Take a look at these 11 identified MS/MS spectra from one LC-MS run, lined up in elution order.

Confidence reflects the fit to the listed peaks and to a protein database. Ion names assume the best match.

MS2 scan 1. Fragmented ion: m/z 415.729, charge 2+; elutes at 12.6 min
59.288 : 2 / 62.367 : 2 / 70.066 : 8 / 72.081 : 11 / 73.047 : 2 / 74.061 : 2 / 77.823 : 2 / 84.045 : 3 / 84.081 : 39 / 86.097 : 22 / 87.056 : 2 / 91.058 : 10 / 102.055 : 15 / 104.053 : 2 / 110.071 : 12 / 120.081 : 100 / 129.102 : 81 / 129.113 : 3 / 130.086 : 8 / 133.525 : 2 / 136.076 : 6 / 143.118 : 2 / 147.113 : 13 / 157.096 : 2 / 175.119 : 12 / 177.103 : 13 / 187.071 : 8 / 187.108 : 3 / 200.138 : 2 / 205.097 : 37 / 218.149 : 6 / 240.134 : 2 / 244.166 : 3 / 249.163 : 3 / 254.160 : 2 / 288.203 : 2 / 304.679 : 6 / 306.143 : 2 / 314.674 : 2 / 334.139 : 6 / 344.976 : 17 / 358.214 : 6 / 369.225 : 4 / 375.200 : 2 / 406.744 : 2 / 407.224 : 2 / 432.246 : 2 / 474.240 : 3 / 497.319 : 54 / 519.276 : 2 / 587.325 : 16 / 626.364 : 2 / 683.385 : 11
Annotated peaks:
y1 +K 147.113
y2 +P 244.166
y4 +PR 497.319
y4++ 249.163
y5 +E 626.364
y6 +G 683.385
b2 +FG 205.097
b3 +E 334.139
y1-H2O 129.102
y1-NH3 130.086
y5-H2O++ 304.679
a2 177.103
a3 306.143
int GE 187.071
int PR 254.160
P immonium 70.066
E-H2O immonium 84.045
K-NH3 immonium 84.081
E immonium 102.055
F immonium 120.081
R immonium 129.113
Interpretation: FGEPRPK
Confidence: 99%
Bonds covered: 5 of 6
Precursor neutral mass: 829.443 Da
Residues the ladder does not order: P4-R5

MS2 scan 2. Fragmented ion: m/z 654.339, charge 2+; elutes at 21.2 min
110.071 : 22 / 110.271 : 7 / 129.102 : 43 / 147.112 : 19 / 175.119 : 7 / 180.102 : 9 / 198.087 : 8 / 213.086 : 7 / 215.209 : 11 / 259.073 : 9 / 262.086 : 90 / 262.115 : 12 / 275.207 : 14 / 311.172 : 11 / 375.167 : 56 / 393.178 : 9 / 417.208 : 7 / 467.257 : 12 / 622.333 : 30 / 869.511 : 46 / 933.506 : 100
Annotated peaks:
y1 +K 147.112
y2 +K 275.207
y8 933.506
y8++ 467.257
b2 +M[+15.9949]N 262.086
b3 +L 375.167
y1-H2O 129.102
y8-CH4SO 869.511
b2-CH4SO 198.087
b3-CH4SO 311.172
Interpretation: M[+15.9949]NLPM[+15.9949]SEVVKK
Confidence: 90%
Bonds covered: 4 of 10
Precursor neutral mass: 1306.663 Da
Residues the ladder does not order: M1-N2, P4-V9

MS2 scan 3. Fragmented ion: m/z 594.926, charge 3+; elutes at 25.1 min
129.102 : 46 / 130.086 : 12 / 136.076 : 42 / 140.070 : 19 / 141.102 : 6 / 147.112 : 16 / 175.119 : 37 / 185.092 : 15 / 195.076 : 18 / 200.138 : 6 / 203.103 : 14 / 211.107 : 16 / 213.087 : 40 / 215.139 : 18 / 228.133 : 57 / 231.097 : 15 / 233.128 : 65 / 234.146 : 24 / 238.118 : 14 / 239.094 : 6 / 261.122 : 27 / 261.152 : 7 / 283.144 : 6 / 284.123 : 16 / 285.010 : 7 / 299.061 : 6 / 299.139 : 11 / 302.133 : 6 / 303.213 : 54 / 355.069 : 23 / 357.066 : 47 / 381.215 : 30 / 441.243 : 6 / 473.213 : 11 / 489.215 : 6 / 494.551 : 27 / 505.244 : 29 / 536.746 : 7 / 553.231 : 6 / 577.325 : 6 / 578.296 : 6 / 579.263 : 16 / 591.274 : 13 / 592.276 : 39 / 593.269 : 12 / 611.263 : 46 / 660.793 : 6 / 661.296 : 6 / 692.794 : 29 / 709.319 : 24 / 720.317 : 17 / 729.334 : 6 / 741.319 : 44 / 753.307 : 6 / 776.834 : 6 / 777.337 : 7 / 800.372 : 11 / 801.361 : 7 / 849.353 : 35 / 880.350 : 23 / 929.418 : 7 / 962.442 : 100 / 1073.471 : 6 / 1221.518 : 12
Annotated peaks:
y1 +K 147.112
y2 +N 261.152
y4 +PM[+15.9949] 505.244
y5 +S 592.276
y6 +H 729.334
y7 +A 800.372
y8 +E 929.418
y10 +YE 1221.518
y10++ 611.263
y11++ +Y 692.794
y12++ +P 741.319
y12+++ 494.551
y13++ +A 776.834
b2 +ET 231.097
b3 +A 302.133
y1-H2O 129.102
y1-NH3 130.086
y4-CH4SO 441.243
y10-CH4SO++ 579.263
y11-CH4SO++ 660.793
y12-CH4SO++ 709.319
b2-H2O 213.087
b3-H2O 284.123
a2 203.103
int PYYE 553.231
int PYYEEA 753.307
Y immonium 136.076
y11-CH4SO++ isotope 661.296
y13++ isotope 777.337
Interpretation: ETAPYYEEAHSPM[+15.9949]NK
Confidence: 99%
Bonds covered: 11 of 14
Precursor neutral mass: 1781.756 Da
Residues the ladder does not order: E1-T2, Y6-E7, P12-M13
Probably mixed in: VQLEEESEAR/2 at m/z 595.29, with y1 175.119, b2 228.133, y5 591.274, y6 720.317, y7 849.353, y8 962.442

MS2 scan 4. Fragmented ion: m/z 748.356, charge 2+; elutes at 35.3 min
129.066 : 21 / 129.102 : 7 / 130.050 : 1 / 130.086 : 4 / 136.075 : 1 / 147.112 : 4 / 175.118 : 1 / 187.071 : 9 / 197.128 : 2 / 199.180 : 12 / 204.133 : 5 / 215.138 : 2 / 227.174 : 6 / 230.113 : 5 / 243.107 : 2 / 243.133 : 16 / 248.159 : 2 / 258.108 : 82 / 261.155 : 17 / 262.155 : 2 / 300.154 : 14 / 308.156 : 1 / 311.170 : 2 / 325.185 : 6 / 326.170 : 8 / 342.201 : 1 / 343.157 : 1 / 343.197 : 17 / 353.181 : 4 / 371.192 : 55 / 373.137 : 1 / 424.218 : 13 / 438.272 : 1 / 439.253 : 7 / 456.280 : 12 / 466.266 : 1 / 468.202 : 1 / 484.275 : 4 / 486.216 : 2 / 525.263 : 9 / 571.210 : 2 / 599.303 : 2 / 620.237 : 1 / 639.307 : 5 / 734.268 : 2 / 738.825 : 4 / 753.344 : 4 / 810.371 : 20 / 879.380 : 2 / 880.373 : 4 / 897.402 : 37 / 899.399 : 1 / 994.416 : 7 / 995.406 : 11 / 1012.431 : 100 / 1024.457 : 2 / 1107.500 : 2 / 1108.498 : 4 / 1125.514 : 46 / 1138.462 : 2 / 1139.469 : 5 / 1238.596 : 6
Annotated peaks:
y1 +K 147.112
y2 +G 204.133
y3 +G 261.155
y4 +Y 424.218
y5 +T 525.263
y6 +N 639.307
y7 +N 753.344
y8 +G 810.371
y9 +S 897.402
y10 +D 1012.431
y11 +I 1125.514
y12 +L 1238.596
b2 +AG 129.066
b3 +E 258.108
b4 +L 371.192
b5 +I 484.275
b6 +D 599.303
y1-H2O 129.102
y1-NH3 130.086
y9-NH3 880.373
y10-H2O 994.416
y10-NH3 995.406
y11-H2O 1107.500
y11-NH3 1108.498
b4-H2O 353.181
b5-H2O 466.266
a3 230.113
a4 343.197
a5 456.280
int GE 187.071
int LI-CO 199.180
int EL-CO 215.138
int LI 227.174
int EL 243.133
int GEL 300.154
int LID 342.201
Y immonium 136.075
Interpretation: AGELIDSGNNTYGGK
Confidence: 99%
Bonds covered: 13 of 14
Precursor neutral mass: 1494.697 Da
Residues the ladder does not order: A1-G2

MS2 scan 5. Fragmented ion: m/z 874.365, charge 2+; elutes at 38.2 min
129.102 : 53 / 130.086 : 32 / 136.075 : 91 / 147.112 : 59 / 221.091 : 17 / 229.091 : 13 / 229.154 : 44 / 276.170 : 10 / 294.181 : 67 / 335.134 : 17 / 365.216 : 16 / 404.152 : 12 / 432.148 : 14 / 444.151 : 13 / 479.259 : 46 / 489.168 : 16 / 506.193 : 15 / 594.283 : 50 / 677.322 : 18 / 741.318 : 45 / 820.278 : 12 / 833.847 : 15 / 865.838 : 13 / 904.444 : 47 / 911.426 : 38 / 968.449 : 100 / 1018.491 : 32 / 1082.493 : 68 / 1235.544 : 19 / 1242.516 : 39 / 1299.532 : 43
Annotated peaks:
y1 +K 147.112
y2 +F 294.181
y3 +A 365.216
y4 +N 479.259
y5 +D 594.283
y6 +M[+15.9949] 741.318
y8 +GL 911.426
y9 +G 968.449
y10 +N 1082.493
y11 +C[+57.0215] 1242.516
y12 +G 1299.532
b2 +YG 221.091
b3 +N 335.134
b5 +NG 506.193
y1-H2O 129.102
y1-NH3 130.086
y2-H2O 276.170
y6-CH4SO 677.322
y9-CH4SO 904.444
y10-CH4SO 1018.491
y12-CH4SO 1235.544
b4-NH3 432.148
b5-NH3 489.168
b8-NH3 820.278
precursor-NH3++ 865.838
int NN 229.091
Y immonium 136.075
Interpretation: YGNNGC[+57.0215]NGGLM[+15.9949]DNAFK
Confidence: 99%
Bonds covered: 13 of 15
Precursor neutral mass: 1746.715 Da
Residues the ladder does not order: Y1-G2, G9-L10

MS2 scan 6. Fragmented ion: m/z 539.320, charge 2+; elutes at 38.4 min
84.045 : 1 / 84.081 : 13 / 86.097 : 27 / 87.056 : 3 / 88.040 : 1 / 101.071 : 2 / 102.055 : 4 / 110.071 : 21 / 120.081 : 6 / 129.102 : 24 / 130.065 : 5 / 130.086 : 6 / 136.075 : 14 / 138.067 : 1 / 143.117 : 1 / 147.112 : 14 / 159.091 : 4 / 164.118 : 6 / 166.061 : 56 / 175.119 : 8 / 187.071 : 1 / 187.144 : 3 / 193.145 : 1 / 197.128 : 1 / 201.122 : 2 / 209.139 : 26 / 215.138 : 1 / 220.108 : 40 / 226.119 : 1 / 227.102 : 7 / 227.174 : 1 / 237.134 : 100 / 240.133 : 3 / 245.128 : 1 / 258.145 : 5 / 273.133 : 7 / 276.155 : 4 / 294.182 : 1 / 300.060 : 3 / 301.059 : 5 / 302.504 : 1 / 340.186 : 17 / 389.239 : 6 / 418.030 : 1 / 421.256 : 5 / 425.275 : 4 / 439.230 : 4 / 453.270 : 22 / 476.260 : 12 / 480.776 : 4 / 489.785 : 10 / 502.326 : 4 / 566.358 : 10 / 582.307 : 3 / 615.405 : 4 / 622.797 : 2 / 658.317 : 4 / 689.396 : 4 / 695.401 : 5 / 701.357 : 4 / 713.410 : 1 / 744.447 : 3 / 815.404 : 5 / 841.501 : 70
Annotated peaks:
y1 +K 147.112
y2 +E 276.155
y3 +I 389.239
y4 +L 502.326
y5 +L 615.405
y6 +E 744.447
y7 +P 841.501
y7++ 421.256
y8++ +H 489.785
b2 +VH 237.134
b6 689.396
y1-H2O 129.102
y1-NH3 130.086
y2-H2O 258.145
y8-H2O++ 480.776
a2 209.139
int PE 227.102
int LL 227.174
int PEL 340.186
int PELL 453.270
int PELLI 566.358
int PELLIE 695.401
E-H2O immonium 84.045
K-NH3 immonium 84.081
L/I immonium 86.097
E immonium 102.055
H immonium 110.071
Interpretation: VHPELLIEK
Confidence: 99%
Bonds covered: 8 of 8
Precursor neutral mass: 1076.625 Da
Residues the ladder does not order: none

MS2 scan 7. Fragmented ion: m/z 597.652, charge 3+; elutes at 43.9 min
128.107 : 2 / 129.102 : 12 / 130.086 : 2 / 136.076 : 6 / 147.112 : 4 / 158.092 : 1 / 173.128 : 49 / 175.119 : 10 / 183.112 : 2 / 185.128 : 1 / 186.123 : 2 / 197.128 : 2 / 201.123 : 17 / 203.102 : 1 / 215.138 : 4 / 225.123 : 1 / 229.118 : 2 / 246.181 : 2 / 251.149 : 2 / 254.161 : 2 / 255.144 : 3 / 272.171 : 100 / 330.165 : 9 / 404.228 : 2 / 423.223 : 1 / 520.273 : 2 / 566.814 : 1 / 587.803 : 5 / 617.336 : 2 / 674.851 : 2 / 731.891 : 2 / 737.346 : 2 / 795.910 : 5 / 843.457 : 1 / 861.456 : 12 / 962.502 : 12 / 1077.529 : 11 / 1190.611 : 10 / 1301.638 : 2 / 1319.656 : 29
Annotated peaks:
y1 +R 175.119
y2 +P 272.171
y10++ 566.814
y11++ +T 617.336
y12++ +D 674.851
y14++ +EI 795.910
b2 +TV 201.123
b3 +E 330.165
y1-NH3 158.092
y2-H2O 254.161
y2-NH3 255.144
b2-H2O 183.112
a2 173.128
int VE 229.118
int PPID 423.223
int PPIDP 520.273
Interpretation: TVEIDTPGQRPPIDPR
Confidence: 90%
Bonds covered: 7 of 15
Precursor neutral mass: 1789.934 Da
Residues the ladder does not order: T1-V2, P7-D14

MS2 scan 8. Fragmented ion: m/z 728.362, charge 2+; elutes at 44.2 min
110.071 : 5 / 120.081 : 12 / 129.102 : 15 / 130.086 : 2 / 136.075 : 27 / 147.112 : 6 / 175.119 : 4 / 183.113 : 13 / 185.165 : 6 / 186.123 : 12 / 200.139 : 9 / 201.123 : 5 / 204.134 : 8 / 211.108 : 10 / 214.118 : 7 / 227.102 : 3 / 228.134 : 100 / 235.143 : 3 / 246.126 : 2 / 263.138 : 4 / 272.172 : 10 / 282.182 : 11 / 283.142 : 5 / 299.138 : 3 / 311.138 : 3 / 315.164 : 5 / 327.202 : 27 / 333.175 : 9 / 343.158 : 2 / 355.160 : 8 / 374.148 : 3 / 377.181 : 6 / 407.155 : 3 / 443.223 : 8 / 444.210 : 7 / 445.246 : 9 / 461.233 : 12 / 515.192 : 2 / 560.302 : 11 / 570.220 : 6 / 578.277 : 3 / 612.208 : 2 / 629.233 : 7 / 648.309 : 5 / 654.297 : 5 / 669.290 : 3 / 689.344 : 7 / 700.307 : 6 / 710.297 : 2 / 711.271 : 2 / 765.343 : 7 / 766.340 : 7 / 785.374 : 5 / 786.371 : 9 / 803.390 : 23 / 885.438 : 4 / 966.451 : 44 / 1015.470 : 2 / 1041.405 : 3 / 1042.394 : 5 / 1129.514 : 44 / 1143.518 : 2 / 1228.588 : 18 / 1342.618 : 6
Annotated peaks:
y1 +K 147.112
y2 +G 204.134
y3 +E 333.175
y4 +Q 461.233
y5 +V 560.302
y6 +E 689.344
y7 +N 803.390
y8 +Y 966.451
y9 +Y 1129.514
y10 +V 1228.588
y11 +N 1342.618
b2 +IN 228.134
b3 +V 327.202
y1-H2O 129.102
y1-NH3 130.086
y2-H2O 186.123
y3-H2O 315.164
y4-H2O 443.223
y4-NH3 444.210
y7-H2O 785.374
b2-NH3 211.108
a2 200.139
int NV 214.118
int VY-CO 235.143
int VY 263.138
int NEV 343.158
int NVY 377.181
int YNE 407.155
int YYNE 570.220
Y immonium 136.075
Interpretation: INVYYNEVQEGK
Confidence: 99%
Bonds covered: 11 of 11
Precursor neutral mass: 1454.709 Da
Residues the ladder does not order: none

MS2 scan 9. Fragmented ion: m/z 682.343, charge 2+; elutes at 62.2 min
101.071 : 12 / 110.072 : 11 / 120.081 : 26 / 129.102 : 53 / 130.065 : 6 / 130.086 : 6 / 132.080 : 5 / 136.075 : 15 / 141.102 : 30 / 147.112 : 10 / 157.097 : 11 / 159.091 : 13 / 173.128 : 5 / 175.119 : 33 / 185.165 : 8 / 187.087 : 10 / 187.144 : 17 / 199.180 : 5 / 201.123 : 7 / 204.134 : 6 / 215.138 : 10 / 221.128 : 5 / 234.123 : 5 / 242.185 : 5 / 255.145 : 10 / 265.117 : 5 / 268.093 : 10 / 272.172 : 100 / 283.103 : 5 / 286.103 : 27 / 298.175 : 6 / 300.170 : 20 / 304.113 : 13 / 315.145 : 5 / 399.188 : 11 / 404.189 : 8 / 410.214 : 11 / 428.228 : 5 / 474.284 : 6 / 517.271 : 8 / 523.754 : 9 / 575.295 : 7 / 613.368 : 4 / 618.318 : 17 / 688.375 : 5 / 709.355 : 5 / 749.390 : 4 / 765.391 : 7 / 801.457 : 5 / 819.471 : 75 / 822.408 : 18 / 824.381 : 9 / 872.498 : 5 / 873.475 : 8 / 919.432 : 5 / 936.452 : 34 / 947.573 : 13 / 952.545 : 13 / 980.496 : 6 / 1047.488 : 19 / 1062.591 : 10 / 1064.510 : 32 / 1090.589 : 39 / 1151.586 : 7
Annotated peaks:
y1 +R 175.119
y3 +ND 404.189
y4 +I 517.271
y5 +T 618.318
y6 +F 765.391
y7 +G 822.408
y8 +N 936.452
y9 +Q 1064.510
b2 +LW 300.170
b3 +Q 428.228
y8-NH3 919.432
y9-NH3 1047.488
y9-H2O++ 523.754
b3-H2O 410.214
a2 272.172
Q immonium 101.071
F immonium 120.081
W immonium 159.091
Interpretation: LWQNGFTINDR
Confidence: 99%
Bonds covered: 8 of 10
Precursor neutral mass: 1362.671 Da
Residues the ladder does not order: L1-W2, N9-D10
Probably mixed in: GVADFAIIHYAGK/2 at m/z 681.36, with y1 147.112, b2 157.097, y2 204.134, y5 575.295, y6 688.375, y7 801.457, y8 872.498

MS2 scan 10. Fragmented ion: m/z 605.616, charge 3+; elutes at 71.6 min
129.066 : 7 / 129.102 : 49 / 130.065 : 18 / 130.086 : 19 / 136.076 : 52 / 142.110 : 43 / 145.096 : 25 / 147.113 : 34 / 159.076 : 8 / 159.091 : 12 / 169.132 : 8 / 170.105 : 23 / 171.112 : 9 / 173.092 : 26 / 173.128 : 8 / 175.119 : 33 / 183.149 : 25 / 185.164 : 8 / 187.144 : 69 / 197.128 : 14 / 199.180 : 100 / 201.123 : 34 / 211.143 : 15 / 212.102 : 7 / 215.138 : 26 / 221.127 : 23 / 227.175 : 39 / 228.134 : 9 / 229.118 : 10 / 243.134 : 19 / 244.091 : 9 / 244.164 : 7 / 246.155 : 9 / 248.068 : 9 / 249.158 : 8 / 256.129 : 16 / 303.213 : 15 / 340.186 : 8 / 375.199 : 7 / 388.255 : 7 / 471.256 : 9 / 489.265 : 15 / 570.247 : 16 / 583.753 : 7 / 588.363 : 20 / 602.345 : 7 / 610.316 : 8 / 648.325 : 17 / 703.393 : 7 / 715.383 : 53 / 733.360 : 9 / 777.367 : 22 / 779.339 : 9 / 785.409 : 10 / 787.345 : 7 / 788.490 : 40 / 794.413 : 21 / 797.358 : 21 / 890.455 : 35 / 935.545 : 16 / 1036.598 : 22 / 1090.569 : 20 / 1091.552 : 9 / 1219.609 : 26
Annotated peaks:
y1 +R 175.119
y2 +A 246.155
y3 +E 375.199
y6 +QM[+15.9949]F 797.358
b2 +SC[+57.0215] 248.068
y6-CH4SO 733.360
y6-H2O 779.339
Interpretation: SC[+57.0215]SVLELTQQM[+15.9949]FEAR
Confidence: 90%
Bonds covered: 5 of 14
Precursor neutral mass: 1813.826 Da
Residues the ladder does not order: S1-C2, S3-Q9, Q10-F12

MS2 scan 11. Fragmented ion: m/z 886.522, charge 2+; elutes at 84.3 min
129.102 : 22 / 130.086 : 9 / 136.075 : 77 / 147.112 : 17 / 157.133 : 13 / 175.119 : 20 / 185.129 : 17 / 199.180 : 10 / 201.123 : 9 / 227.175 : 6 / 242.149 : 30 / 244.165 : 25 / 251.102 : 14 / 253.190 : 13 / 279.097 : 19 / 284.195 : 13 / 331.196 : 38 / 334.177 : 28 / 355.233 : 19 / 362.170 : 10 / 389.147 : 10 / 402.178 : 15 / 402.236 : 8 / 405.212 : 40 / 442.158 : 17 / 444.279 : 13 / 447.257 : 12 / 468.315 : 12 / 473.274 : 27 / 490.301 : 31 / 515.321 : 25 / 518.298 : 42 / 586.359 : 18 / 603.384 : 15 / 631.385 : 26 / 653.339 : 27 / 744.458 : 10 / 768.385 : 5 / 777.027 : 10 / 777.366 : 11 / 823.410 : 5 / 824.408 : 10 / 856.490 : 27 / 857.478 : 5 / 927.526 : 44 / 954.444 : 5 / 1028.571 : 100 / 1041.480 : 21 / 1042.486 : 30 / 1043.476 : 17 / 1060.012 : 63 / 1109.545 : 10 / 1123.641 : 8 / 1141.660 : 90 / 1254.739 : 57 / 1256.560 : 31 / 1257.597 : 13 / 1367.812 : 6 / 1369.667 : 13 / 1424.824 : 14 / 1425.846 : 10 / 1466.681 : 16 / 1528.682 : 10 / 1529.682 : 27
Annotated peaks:
y1 +K 147.112
y2 +P 244.165
y3 +S 331.196
y4 +L 444.279
y5 +A 515.321
y8 +NNI 856.490
y9 +A 927.526
y10 +T 1028.571
y11 +L 1141.660
y12 +L 1254.739
y13 +L 1367.812
y14 +G 1424.824
b2 +AL 185.129
b4 +YG 405.212
b5 +L 518.298
b6 +L 631.385
b7 +L 744.458
y1-H2O 129.102
y1-NH3 130.086
y11-H2O 1123.641
a2 157.133
a5 490.301
a6 603.384
int LL-CO 199.180
int LS 201.123
int LL 227.175
int GLL 284.195
int LYG 334.177
int LYGL 447.257
Y immonium 136.075
Interpretation: ALYGLLLTANNIALSPK
Confidence: 99%
Bonds covered: 13 of 16
Precursor neutral mass: 1771.029 Da
Residues the ladder does not order: A1-L2, N10-I12

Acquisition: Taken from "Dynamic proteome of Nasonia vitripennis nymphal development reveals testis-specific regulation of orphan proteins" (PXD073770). Taxonomy: Nasonia vitripennis. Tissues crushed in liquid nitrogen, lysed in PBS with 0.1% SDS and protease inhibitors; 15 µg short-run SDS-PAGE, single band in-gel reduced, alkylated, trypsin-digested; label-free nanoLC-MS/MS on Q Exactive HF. Proteins were digested with trypsin. The instrument used was Q Exactive HF.